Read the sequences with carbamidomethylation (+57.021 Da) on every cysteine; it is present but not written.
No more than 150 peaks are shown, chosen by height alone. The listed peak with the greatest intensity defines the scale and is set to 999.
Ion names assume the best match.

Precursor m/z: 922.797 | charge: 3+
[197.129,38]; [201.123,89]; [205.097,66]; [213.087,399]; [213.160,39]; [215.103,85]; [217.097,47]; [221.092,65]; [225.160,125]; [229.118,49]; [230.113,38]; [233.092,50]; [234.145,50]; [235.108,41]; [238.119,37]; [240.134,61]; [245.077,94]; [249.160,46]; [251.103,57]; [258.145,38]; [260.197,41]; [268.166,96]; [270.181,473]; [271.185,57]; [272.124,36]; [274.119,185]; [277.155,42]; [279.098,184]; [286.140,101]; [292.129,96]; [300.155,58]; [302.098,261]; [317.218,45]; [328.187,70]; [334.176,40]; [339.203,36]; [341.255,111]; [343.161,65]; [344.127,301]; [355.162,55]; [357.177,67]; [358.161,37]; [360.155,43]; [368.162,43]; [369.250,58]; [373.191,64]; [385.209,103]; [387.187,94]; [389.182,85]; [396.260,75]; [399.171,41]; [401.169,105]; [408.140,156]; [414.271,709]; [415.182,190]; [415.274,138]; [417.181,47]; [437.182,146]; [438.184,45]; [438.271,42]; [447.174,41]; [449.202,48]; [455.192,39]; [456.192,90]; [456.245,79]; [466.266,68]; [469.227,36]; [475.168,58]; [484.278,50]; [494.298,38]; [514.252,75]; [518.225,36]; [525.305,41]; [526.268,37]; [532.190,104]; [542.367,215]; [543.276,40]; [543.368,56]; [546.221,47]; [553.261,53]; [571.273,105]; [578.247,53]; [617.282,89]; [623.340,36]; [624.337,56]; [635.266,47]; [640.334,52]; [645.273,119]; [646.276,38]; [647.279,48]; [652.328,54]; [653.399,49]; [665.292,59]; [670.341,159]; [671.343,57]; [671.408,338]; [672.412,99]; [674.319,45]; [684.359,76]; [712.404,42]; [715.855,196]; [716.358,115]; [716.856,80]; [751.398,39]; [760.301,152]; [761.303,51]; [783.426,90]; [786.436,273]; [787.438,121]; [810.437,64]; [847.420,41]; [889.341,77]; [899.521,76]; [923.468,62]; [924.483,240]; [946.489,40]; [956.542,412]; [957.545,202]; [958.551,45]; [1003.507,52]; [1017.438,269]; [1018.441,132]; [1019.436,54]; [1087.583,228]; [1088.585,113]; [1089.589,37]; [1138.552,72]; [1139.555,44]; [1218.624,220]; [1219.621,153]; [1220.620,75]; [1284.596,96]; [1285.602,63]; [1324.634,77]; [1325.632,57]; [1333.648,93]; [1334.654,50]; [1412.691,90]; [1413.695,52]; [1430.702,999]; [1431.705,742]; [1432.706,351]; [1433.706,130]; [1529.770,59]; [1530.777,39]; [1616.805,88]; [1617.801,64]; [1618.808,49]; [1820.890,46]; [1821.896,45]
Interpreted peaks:
m/z 260.197: y2
m/z 317.218: y3
m/z 414.271: y4
m/z 542.367: y5
m/z 671.408: y6
m/z 786.436: y7
m/z 899.521: y8
m/z 956.542: y9
m/z 1087.583: y10
m/z 1218.624: y11
m/z 1333.648: y12
m/z 1430.702: y13
m/z 715.855: y13^2
m/z 1529.770: y14
m/z 1616.805: y15
m/z 1820.890: y17
m/z 270.181: b3
m/z 369.250: b4
m/z 484.278: b5
m/z 670.341: b7
m/z 783.426: b8
m/z 946.489: b9
m/z 1003.507: b10
m/z 396.260: y4-H2O
m/z 653.399: y6-H2O
m/z 385.209: y7-NH3^2
m/z 1412.691: y13-H2O
m/z 466.266: b5-H2O
m/z 652.328: b7-H2O
m/z 341.255: a4
m/z 197.129: int. VP
m/z 201.123: int. DI-CO
m/z 205.097: int. GF
m/z 213.087: int. PD
m/z 213.160: int. LV
m/z 215.103: int. VD
m/z 217.097: int. FS-H2O
m/z 221.092: int. YG
m/z 229.118: int. DI
m/z 235.108: int. FS
m/z 240.134: int. EK-H2O
m/z 245.077: int. DE
m/z 249.160: int. IY-CO
m/z 258.145: int. EK
m/z 268.166: int. PGI
m/z 274.119: int. GFS-H2O
m/z 277.155: int. IY
m/z 286.140: int. VDA
m/z 292.129: int. GFS
m/z 300.155: int. ADI
m/z 302.098: int. DAD
m/z 328.187: int. LVD
m/z 334.176: int. IYG
m/z 344.127: int. PDM
m/z 358.161: int. IDE
m/z 368.162: int. YGF
m/z 401.169: int. VDAD
m/z 415.182: int. DADI
m/z 417.181: int. MGID
m/z 449.202: int. DIYG
m/z 455.192: int. YGFS
m/z 475.168: int. PDMM
m/z 532.190: int. PDMMG
m/z 645.273: int. PDMMGI
m/z 271.185: b3 13C
m/z 415.274: y4 13C
m/z 543.368: y5 13C
m/z 646.276: int. PDMMGI 13C
m/z 671.343: b7 13C
m/z 672.412: y6 13C
m/z 716.358: y13^2 13C
m/z 716.856: y13^2 13C2
m/z 787.438: y7 13C
m/z 957.545: y9 13C
m/z 958.551: y9 13C2
m/z 1088.585: y10 13C
m/z 1089.589: y10 13C2
m/z 1219.621: y11 13C
m/z 1220.620: y11 13C2
m/z 1334.654: y12 13C
m/z 1413.695: y13-H2O 13C
m/z 1431.705: y13 13C
m/z 1432.706: y13 13C2
m/z 1433.706: y13 13C3
m/z 1530.777: y14 13C
m/z 1617.801: y15 13C
m/z 1618.808: y15 13C2
m/z 1821.896: y17 13C
Interpretation: VGLVDADIYGFSVPDMMGIDEKPGIK (almost certain)
Intensity explained: 72%; Bonds covered: 21 of 25; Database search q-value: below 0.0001; Observed mass: 2765.369 Da; Stretches of unproven order: V1-L3, A6-D7, I25-K26

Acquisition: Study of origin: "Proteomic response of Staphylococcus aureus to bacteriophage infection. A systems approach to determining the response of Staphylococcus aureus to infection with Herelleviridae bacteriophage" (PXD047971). The sample under study is from Staphylococcus aureus. Sample details: strain: SA191REV (sequence type 239); material: cells; medium: LB. Enzyme used for proteolysis: trypsin. The instrument used was Q Exactive HF.